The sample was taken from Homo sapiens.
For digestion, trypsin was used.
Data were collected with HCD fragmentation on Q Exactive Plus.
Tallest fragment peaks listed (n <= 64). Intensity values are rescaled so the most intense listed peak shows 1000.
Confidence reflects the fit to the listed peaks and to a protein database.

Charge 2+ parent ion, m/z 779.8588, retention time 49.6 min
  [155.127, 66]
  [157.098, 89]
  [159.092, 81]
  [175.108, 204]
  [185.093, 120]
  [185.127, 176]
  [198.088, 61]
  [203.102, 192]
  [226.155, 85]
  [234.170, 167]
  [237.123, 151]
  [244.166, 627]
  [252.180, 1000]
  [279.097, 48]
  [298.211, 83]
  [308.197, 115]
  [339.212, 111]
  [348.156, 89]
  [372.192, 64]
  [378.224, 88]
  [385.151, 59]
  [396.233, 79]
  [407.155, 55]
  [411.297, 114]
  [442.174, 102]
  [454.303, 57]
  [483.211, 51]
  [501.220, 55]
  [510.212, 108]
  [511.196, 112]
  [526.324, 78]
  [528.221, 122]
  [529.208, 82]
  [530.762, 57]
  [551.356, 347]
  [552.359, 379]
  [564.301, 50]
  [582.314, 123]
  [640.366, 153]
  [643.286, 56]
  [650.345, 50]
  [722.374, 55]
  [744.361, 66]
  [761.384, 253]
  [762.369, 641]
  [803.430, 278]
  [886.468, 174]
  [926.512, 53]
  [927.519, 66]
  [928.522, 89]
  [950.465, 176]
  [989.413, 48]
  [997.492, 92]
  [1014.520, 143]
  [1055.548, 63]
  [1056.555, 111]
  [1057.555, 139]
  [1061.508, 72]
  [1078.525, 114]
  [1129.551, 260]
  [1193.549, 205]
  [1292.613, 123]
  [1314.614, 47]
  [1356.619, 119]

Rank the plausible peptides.
TTYDQM(ox)YNDLLR(+10) (prob. 99%)

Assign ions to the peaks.
185.13 (y1), 298.21 (y2), 411.30 (y3), 526.32 (y4), 640.37 (y5), 803.43 (y6), 950.47 (y7), 1078.53 (y8), 1193.55 (y9), 1356.62 (y10), 203.10 (b2), 886.47 (y7-CH4SO), 1014.52 (y8-CH4SO), 1061.51 (y8-NH3), 530.76 (y8-H2O^2+), 1129.55 (y9-CH4SO), 1292.61 (y10-CH4SO), 185.09 (b2-H2O), 348.16 (b3-H2O), 175.11 (a2), 407.16 (int. YDQ)

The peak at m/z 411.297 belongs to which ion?
The peak at m/z 411.297 comes from y3, that is, the last 3 residues (LLR), charge 1+.

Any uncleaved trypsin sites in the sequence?
No missed cleavages.

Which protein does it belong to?
RNA polymerase II subunit A C-terminal domain phosphatase SSU72 (SSU72, Q9NP77), residues 59 to 70.